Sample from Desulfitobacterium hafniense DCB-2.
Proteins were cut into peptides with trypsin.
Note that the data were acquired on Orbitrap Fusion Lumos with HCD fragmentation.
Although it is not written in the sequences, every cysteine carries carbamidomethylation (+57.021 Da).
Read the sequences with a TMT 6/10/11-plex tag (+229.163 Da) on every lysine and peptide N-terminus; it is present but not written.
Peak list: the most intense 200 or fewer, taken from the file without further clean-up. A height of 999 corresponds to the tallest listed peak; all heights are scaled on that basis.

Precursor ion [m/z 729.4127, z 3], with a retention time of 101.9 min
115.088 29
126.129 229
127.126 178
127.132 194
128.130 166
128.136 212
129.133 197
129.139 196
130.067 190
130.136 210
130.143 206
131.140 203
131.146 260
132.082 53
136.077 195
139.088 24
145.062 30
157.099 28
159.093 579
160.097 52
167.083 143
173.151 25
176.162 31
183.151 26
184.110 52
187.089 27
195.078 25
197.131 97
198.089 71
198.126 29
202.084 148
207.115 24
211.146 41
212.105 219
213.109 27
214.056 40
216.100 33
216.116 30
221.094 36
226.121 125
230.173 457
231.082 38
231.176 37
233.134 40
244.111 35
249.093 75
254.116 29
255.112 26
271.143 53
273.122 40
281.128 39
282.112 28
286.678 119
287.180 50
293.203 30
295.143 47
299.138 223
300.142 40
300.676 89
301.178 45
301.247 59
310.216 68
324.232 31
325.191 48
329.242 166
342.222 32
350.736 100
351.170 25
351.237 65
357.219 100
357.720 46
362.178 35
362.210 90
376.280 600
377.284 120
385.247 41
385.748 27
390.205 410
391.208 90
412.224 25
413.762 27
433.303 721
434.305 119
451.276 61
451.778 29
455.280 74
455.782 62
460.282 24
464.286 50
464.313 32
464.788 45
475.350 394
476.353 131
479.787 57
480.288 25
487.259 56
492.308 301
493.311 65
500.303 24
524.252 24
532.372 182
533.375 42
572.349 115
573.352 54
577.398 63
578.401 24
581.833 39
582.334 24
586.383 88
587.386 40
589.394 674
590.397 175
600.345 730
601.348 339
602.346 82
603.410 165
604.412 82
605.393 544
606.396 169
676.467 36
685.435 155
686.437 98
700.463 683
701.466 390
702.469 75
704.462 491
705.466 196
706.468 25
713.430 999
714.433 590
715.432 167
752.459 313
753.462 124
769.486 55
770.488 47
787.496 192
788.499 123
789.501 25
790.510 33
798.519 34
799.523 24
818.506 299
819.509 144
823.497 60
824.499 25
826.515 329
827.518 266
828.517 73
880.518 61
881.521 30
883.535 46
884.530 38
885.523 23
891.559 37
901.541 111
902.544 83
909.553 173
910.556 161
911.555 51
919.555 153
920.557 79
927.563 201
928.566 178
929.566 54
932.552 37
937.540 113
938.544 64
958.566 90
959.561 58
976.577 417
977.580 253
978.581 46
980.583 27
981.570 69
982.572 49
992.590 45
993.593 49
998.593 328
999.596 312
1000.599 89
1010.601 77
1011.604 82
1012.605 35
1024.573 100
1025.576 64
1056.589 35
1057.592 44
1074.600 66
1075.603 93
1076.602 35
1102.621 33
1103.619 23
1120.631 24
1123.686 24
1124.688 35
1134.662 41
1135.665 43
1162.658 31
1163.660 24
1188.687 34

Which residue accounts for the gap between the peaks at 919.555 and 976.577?
The distance between the peaks is 57.022, which fits the residue mass of glycine (G), 57.021.

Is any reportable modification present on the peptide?
No, nothing to report.

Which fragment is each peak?
376.280,y_1 +K
433.303,y_2 +G
532.372,y_3 +V
589.394,y_4 +G
752.459,y_5 +Y
823.497,y_6 +A
880.518,y_7 +G
937.540,y_8 +G
1024.573,y_9 +S
329.242,b_1 +V
492.308,b_2 +Y
605.393,b_3 +L
704.462,b_4 +V
818.506,b_5 +N
919.555,b_6 +T
976.577,b_7 +G
1162.658,b_8 +W
901.541,b_6-18
958.566,b_7-18
301.247,a_1
464.313,a_2
577.398,a_3
676.467,a_4
790.510,a_5
891.559,a_6
1134.662,a_8
145.062,internal SG
157.099,internal GV
198.089,internal NT-18
202.084,internal SGG
216.100,internal NT
216.116,internal GW-28
221.094,internal YG
244.111,internal GW
255.112,internal NTG-18
273.122,internal NTG
136.077,imm Y
159.093,imm W
230.173,tag ion
126.129,reporter
127.126,reporter
127.132,reporter
128.130,reporter
128.136,reporter
129.133,reporter
129.139,reporter
130.136,reporter
130.143,reporter
131.140,reporter
131.146,reporter
160.097,imm W 13C
231.176,tag ion 13C
377.284,y_1 13C
434.305,y_2 13C
493.311,b_2 13C
533.375,y_3 13C
578.401,a_3 13C
590.397,y_4 13C
606.396,b_3 13C
705.466,b_4 13C
706.468,b_4 13C2
753.462,y_5 13C
819.509,b_5 13C
824.499,y_6 13C
881.521,y_7 13C
902.544,b_6-18 13C
920.557,b_6 13C
938.544,y_8 13C
959.561,b_7-18 13C
977.580,b_7 13C
978.581,b_7 13C2
1025.576,y_9 13C
1135.665,a_8 13C
1163.660,b_8 13C

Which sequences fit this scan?
VYLVNTGWSGGAYGVGK (prob. 99%)
Probable co-eluting peptide: CPLIITM(+15.99)LPNSPQVK (3+, m/z 729.10): y_2 475.350, b_2 487.259, b_3 600.345, y_3 603.410, y_4 700.463, b_4 713.430, y_5 787.496, b_5 826.515, b_6 927.563, y_7 998.593, b_7 1074.600